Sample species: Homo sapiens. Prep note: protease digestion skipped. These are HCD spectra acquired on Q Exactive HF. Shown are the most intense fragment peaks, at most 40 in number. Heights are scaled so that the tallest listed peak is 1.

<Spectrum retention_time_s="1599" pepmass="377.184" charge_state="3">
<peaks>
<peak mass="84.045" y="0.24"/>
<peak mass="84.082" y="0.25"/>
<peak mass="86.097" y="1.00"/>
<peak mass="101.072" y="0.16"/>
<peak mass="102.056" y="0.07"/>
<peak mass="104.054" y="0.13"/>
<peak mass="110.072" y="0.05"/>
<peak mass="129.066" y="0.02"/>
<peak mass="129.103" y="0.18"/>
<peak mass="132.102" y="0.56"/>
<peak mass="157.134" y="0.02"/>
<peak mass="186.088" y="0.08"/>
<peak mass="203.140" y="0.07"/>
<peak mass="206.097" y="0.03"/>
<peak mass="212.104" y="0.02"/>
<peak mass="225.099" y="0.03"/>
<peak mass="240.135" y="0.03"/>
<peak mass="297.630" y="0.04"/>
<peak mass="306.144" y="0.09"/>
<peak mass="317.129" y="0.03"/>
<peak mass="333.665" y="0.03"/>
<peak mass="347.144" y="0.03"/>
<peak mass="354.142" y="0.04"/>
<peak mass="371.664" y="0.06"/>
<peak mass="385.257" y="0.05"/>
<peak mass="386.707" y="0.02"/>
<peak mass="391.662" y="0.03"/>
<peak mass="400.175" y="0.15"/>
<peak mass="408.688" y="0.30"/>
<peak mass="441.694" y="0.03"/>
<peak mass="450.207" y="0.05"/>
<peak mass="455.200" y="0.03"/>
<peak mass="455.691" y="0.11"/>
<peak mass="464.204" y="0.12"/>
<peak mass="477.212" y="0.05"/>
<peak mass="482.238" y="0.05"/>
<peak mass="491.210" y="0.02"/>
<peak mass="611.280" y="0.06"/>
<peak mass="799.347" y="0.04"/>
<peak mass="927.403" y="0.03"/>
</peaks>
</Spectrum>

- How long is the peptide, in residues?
  The peptide is 10 residues long.

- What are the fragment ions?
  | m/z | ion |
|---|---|
| 84.045 | immonium E-H2O |
| 84.082 | immonium K-NH3 |
| 86.097 | immonium L/I |
| 101.072 | immonium Q |
| 102.056 | immonium E |
| 104.054 | immonium M |
| 110.072 | immonium H |
| 132.102 | y(1) |
| 186.088 | int(GQ) |
| 203.140 | y(2) |
| 225.099 | int(SH) |
| 240.135 | b(2)-H2O |
| 297.630 | b(5)-NH3^2+ |
| 306.144 | b(5)^2+ |
| 317.129 | int(MGQ) |
| 354.142 | int(ESH) |
| 371.664 | b(6)^2+ |
| 391.662 | b(7)-NH3^2+ |
| 400.175 | b(7)^2+ |
| 455.200 | b(8)-H2O^2+ |
| 455.691 | b(8)-NH3^2+ |
| 464.204 | b(8)^2+ |
| 482.238 | b(4) |
| 491.210 | b(9)-NH3^2+ |
| 611.280 | b(5) |
| 799.347 | b(7) |
| 927.403 | b(8) |

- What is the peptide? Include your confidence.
  KESHEMGQAL (confidence 99%)